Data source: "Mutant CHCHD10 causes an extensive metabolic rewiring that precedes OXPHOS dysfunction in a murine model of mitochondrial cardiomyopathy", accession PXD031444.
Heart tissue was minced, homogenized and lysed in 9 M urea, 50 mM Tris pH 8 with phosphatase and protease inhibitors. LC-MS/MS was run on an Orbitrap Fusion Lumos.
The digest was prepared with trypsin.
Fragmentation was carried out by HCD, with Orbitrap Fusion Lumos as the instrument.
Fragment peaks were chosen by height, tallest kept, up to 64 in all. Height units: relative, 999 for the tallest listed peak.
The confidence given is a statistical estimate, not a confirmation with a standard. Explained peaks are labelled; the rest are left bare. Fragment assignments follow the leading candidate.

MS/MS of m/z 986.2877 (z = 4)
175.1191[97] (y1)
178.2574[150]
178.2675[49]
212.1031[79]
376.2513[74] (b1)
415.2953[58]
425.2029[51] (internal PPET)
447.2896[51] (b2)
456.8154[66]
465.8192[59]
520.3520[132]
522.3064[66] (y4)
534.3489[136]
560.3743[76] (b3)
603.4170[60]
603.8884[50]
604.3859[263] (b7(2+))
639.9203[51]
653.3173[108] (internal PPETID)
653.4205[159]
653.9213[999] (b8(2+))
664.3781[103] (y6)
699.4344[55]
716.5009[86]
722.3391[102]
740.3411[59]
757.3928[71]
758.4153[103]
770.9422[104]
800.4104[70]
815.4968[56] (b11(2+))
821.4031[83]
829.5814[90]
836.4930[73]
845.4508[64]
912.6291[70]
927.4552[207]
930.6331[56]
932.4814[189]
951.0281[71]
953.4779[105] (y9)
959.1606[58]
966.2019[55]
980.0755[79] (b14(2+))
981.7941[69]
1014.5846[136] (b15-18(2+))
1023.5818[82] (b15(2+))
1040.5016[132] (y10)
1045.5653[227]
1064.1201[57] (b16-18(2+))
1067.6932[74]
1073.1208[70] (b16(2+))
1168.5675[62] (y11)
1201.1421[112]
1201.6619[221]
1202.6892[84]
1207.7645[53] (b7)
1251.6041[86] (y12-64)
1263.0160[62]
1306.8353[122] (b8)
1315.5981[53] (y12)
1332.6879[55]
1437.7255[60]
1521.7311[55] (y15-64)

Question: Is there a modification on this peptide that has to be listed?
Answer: Yes, the following: a TMTpro tag on the N-terminus, a TMTpro tag on K7 and oxidation on M22.

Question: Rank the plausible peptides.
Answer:
* (+304.21)-AALSAGK(+304.21)VPPETIDSVIVGNVM(+15.99)QSSSDAAYLAR (prob. 0.99)

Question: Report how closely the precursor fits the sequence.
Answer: The theoretical value, m/z 986.2839, yields a relative error of +3.8 ppm.

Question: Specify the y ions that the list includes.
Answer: y1, y4, y6, y9, y10, y11 and y12.

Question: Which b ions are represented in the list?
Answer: b1, b2, b3, b7, b8, b11, b14, b15 and b16.